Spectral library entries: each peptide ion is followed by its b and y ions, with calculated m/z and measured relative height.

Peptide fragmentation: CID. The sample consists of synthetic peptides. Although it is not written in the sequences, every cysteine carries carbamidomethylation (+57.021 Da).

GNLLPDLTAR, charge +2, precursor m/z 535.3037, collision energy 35
172.072;3 [b2]
175.119;1 [y1]
246.156;1 [y2]
285.156;22 [b3]
288.161;1 [y5++]
336.687;1 [y6++]
347.204;1 [y3]
393.229;2 [y7++]
398.240;39 [b4]
449.771;2 [y8++]
460.288;1 [y4]
495.293;1 [b5]
506.793;1 [y9++]
575.315;1 [y5]
610.320;1 [b6]
672.367;100 [y6]
723.404;1 [b7]
785.452;14 [y7]
824.451;1 [b8]
895.488;1 [b9]
898.536;3 [y8]

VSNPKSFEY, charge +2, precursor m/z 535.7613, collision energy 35
182.081;36 [y1]
187.108;7 [b2]
301.151;6 [b3]
307.169;1 [b6++]
311.124;3 [y2]
337.163;1 [y5++]
385.690;1 [y6++]
398.203;1 [b4]
442.711;20 [y7++]
445.224;15 [b8++]
458.192;1 [y3]
486.227;3 [y8++]
545.224;1 [y4]
613.330;2 [b6]
673.319;2 [y5]
760.399;13 [b7]
770.372;45 [y6]
884.415;28 [y7]
889.441;100 [b8]
971.447;6 [y8]

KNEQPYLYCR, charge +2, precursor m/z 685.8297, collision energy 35
243.145;3 [b2]
299.153;1 [b5++]
335.150;5 [y2]
372.188;9 [b3]
387.684;1 [y5++]
436.210;1 [y6++]
437.227;1 [b7++]
498.213;14 [y3]
500.239;5 [y7++]
500.246;5 [b4]
564.761;1 [y8++]
597.299;1 [b5]
611.297;8 [y4]
621.782;3 [y9++]
760.362;2 [b6]
774.360;5 [y5]
871.413;100 [y6]
873.446;24 [b7]
999.472;25 [y7]
1036.510;4 [b8]
1128.514;20 [y8]
1196.541;2 [b9]
1242.557;31 [y9]

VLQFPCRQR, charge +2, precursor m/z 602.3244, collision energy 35
175.119;14 [y1]
213.160;36 [b2]
303.178;35 [y2]
310.158;3 [y4++]
341.218;100 [b3]
358.685;43 [y5++]
432.219;56 [y6++]
451.239;5 [b7++]
459.279;12 [y3]
488.287;38 [b4]
496.248;57 [y7++]
515.269;7 [b8++]
552.790;44 [y8++]
585.340;48 [b5]
619.309;5 [y4]
716.362;67 [y5]
745.370;3 [b6]
863.430;22 [y6]
901.471;43 [b7]
991.489;11 [y7]
1029.530;60 [b8]

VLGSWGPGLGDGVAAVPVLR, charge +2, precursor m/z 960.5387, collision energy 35
270.181;1 [b3]
288.203;1 [y2]
357.213;1 [b4]
387.271;1 [y3]
484.324;100 [y4]
543.293;4 [b5]
583.393;23 [y5]
583.848;23 [y12++]
600.314;3 [b6]
612.359;1 [y13++]
654.430;18 [y6]
660.885;8 [y14++]
689.396;8 [y15++]
697.367;1 [b7]
725.467;31 [y7]
754.388;2 [b8]
782.436;17 [y16++]
824.535;4 [y8]
825.952;5 [y17++]
854.462;14 [y18++]
867.472;13 [b9]
881.557;21 [y9]
911.005;4 [y19++]
924.494;3 [b10]
996.584;7 [y10]
1039.521;13 [b11]
1053.605;53 [y11]
1096.542;1 [b12]
1166.689;5 [y12]
1195.611;14 [b13]
1223.711;2 [y13]
1266.648;8 [b14]
1320.763;47 [y14]
1337.685;13 [b15]
1377.785;46 [y15]
1436.753;63 [b16]
1533.806;1 [b17]
1563.864;3 [y16]
1632.874;3 [b18]
1650.896;1 [y17]
1707.918;1 [y18]
1745.958;4 [b19]

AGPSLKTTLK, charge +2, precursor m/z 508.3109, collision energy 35
147.113;2 [y1]
226.119;1 [b3]
260.197;2 [y2]
313.151;1 [b4]
328.192;1 [b7++]
352.239;1 [y6++]
361.245;2 [y3]
395.755;1 [y7++]
426.235;8 [b5]
435.258;18 [b9++]
444.282;100 [y8++]
462.292;9 [y4]
472.792;44 [y9++]
554.330;2 [b6]
590.387;15 [y5]
655.377;2 [b7]
703.471;11 [y6]
756.425;5 [b8]
790.503;9 [y7]
869.509;16 [b9]
887.556;6 [y8]
944.578;1 [y9]

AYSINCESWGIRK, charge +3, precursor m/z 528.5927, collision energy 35
152.111;1 [y2++]
235.108;9 [b2]
237.163;1 [y4++]
303.214;1 [y2]
322.140;2 [b3]
373.719;1 [y6++]
416.298;1 [y3]
435.224;1 [b4]
438.240;1 [y7++]
473.319;1 [y4]
518.256;1 [y8++]
575.277;9 [y9++]
631.819;7 [y10++]
675.335;100 [y11++]
709.297;1 [b6]
719.333;1 [b12++]
838.340;1 [b7]
925.372;1 [b8]
1262.631;1 [y10]

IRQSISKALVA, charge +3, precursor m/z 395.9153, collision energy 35
189.123;1 [y2]
199.629;1 [b3++]
243.145;1 [b4++]
251.173;1 [y5++]
270.192;1 [b2]
294.689;1 [y6++]
299.687;8 [b5++]
302.207;1 [y3]
343.203;1 [b6++]
351.231;1 [y7++]
373.245;1 [y4]
398.251;1 [b3]
407.251;1 [b7++]
442.769;1 [b8++]
458.777;1 [y9++]
485.283;2 [b4]
499.311;20 [b9++]
501.340;1 [y5]
536.827;1 [y10++]
548.846;100 [b10++]
588.372;12 [y6]
598.367;3 [b5]
685.399;1 [b6]
701.456;1 [y7]
788.488;1 [y8]
813.494;1 [b7]
884.531;1 [b8]

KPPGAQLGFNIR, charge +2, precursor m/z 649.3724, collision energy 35
226.155;2 [b2]
288.203;1 [y2]
290.166;1 [b6++]
323.208;1 [b3]
375.219;1 [b8++]
380.229;1 [b4]
402.246;1 [y3]
424.243;1 [y7++]
451.266;1 [b5]
488.272;1 [y9++]
536.799;11 [y10++]
562.317;1 [b11++]
579.325;1 [b6]
585.325;100 [y11++]
606.336;4 [y5]
692.409;1 [b7]
719.420;3 [y6]
749.430;1 [b8]
847.478;2 [y7]
896.499;1 [b9]
918.516;1 [y8]
975.537;4 [y9]
1010.542;1 [b10]
1072.590;21 [y10]
1123.626;1 [b11]
1169.643;2 [y11]

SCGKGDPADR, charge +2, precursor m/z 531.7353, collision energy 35
175.119;5 [y1]
248.070;5 [b2]
287.135;1 [y5++]
290.146;1 [y2]
303.121;1 [b6++]
305.091;2 [b3]
351.647;1 [b7++]
361.183;1 [y3]
379.693;3 [y7++]
387.166;1 [b8++]
408.204;7 [y8++]
433.186;3 [b4]
444.679;1 [b9++]
458.236;100 [y4]
488.219;6 [y9++]
490.208;3 [b5]
573.263;2 [y5]
605.235;85 [b6]
630.284;21 [y6]
702.288;1 [b7]
758.379;2 [y7]
773.325;1 [b8]
815.401;15 [y8]
888.352;11 [b9]
975.431;1 [y9]

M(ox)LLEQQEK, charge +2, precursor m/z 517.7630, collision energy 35
147.113;1 [y1]
261.127;30 [b2]
276.155;5 [y2]
331.161;1 [y5++]
374.211;42 [b3]
387.703;6 [y6++]
404.214;9 [y3]
444.245;3 [y7++]
503.253;12 [b4]
532.273;16 [y4]
631.312;4 [b5]
661.315;79 [y5]
759.371;6 [b6]
774.399;100 [y6]
887.483;7 [y7]
888.413;11 [b7]

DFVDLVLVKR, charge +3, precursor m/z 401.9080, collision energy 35
175.119;4 [y1]
258.187;1 [y4++]
263.103;14 [b2]
303.214;1 [y2]
307.721;1 [y5++]
362.171;3 [b3]
364.263;2 [y6++]
421.777;32 [y7++]
471.311;100 [y8++]
477.198;1 [b4]
515.303;1 [b9++]
515.366;1 [y4]
544.845;1 [y9++]
590.282;1 [b5]
614.435;1 [y5]
689.350;1 [b6]